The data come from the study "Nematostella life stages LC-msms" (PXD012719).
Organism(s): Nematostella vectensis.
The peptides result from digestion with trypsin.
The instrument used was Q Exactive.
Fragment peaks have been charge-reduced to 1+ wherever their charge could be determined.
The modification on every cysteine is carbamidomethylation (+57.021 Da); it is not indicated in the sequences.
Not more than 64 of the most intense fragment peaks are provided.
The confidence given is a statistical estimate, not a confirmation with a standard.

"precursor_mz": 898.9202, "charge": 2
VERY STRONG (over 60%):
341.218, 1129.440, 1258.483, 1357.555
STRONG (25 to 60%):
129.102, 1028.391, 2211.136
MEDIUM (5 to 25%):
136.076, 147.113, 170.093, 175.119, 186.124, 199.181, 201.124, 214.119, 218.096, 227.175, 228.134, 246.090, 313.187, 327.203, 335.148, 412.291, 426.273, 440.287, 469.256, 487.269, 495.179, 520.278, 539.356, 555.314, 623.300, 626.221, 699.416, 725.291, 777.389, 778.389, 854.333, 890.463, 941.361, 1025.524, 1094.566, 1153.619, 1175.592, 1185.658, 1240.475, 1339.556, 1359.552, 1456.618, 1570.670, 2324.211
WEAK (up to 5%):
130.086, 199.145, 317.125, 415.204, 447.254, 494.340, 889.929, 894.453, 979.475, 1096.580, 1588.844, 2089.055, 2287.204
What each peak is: 175.119 [y1+] | 335.148 [y2+] | 495.179 [y3+] | 626.221 [y4+] | 725.291 [y5+] | 854.333 [y6+] | 941.361 [y7+] | 1028.391 [y8+] | 1129.440 [y9+] | 1258.483 [y10+] | 1357.555 [y11+] | 1456.618 [y12+] | 1570.670 [y13+] | 227.175 [b2+] | 341.218 [b3+] | 440.287 [b4+] | 539.356 [b5+] | 1240.475 [y10-H2O+] | 1339.556 [y11-H2O+] | 1153.619 [b11-H2O+] | 199.181 [a2+] | 412.291 [a4+] | 186.124 [internal-NV-CO] | 199.145 [internal-VV] | 214.119 [internal-NV] | 228.134 [internal-LN] | 313.187 [internal-NVV] | 327.203 [internal-LNV] | 426.273 [internal-LNVV]
Peptide matches:
1) ILNVVETSSEVMCCR, probability 99%
Modified residues: only the fixed ones
Theoretical neutral mass: 1795.8267 Da
Precursor mass error: -0.5 ppm
Intensity explained: 69%
Backbone bonds with an ion: 13 of 14
Precursor neutral mass: 1795.826 Da